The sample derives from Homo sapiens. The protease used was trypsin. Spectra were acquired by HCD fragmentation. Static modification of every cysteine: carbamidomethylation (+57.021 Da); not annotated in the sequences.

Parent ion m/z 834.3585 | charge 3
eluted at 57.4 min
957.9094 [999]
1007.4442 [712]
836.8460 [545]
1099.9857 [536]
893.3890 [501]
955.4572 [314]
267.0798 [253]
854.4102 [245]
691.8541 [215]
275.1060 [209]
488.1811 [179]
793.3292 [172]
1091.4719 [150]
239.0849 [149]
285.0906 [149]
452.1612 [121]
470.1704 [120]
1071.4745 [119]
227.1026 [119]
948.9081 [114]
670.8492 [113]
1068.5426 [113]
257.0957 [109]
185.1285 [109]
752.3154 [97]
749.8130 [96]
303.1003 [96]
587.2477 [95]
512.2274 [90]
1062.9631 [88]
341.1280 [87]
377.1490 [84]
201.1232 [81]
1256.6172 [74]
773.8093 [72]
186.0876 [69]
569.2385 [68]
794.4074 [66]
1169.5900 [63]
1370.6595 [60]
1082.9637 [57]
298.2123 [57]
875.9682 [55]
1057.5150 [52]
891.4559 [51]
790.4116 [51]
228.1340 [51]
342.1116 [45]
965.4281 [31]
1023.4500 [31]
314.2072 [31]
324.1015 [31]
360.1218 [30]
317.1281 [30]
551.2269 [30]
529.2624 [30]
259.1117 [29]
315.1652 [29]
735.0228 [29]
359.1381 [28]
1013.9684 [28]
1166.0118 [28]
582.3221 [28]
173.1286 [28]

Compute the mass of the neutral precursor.
2500.054 Da, the result of (m/z minus 1.00728) times 3.

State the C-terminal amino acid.
R = arginine.

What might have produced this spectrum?
(ac)-EMGQVEISSCTVDRDTVCGCR, very strong, 99%

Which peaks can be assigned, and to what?
173.1286 -> int. IS-CO, 186.0876 -> int. GQ, 201.1232 -> int. IS, 228.1340 -> int. QV, 275.1060 -> a2, 285.0906 -> b2-H2O, 303.1003 -> b2, 317.1281 -> int. MGQ, 342.1116 -> b3-H2O, 360.1218 -> b3, 470.1704 -> b4-H2O, 488.1811 -> b4, 512.2274 -> y8++, 569.2385 -> b5-H2O, 587.2477 -> b5, 749.8130 -> y12++, 752.3154 -> y6, 793.3292 -> y13++, 836.8460 -> y14++, 893.3890 -> y15++, 948.9081 -> y16-H2O++, 957.9094 -> y16++, 1007.4442 -> y17++, 1023.4500 -> y8, 1062.9631 -> y18-NH3++, 1071.4745 -> y18++, 1091.4719 -> y19-NH3++, 1099.9857 -> y19++